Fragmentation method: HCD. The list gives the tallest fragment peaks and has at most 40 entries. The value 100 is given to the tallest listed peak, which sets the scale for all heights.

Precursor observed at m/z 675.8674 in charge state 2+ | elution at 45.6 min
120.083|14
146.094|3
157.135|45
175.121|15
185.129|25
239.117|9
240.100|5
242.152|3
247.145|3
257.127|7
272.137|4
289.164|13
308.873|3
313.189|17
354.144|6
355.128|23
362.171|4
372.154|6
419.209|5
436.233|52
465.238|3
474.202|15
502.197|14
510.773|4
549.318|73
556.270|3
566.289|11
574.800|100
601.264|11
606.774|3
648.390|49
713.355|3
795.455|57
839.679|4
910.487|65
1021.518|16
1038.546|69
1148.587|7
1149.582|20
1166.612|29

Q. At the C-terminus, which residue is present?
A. Arginine, R.

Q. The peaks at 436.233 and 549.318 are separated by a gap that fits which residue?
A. gap=113.085; residue=leucine or isoleucine (L/I); residue mass=113.084

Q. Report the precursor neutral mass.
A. 1349.720 Da [(m/z − 1.00728) × 2].

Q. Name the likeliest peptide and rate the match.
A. AIQQDFVIFNR (confident)

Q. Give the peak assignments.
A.
m/z 120.083: F immonium
m/z 157.135: a_2
m/z 175.121: y_1
m/z 185.129: b_2
m/z 242.152: internal IQ
m/z 247.145: internal FV
m/z 257.127: internal QQ
m/z 272.137: y_2-NH3
m/z 289.164: y_2
m/z 313.189: b_3
m/z 362.171: internal DFV
m/z 372.154: internal QQD
m/z 419.209: y_3-NH3
m/z 436.233: y_3
m/z 510.773: y_8-H2O++
m/z 549.318: y_4
m/z 556.270: b_5
m/z 574.800: y_9-H2O++
m/z 648.390: y_5
m/z 795.455: y_6
m/z 910.487: y_7
m/z 1021.518: y_8-NH3
m/z 1038.546: y_8
m/z 1148.587: y_9-H2O
m/z 1149.582: y_9-NH3
m/z 1166.612: y_9

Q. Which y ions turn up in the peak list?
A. y1, y2, y3, y4, y5, y6, y7, y8 and y9.

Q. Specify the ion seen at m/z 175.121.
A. m/z 175.121 is due to y_1, that is, the last residue (R), charge 1+.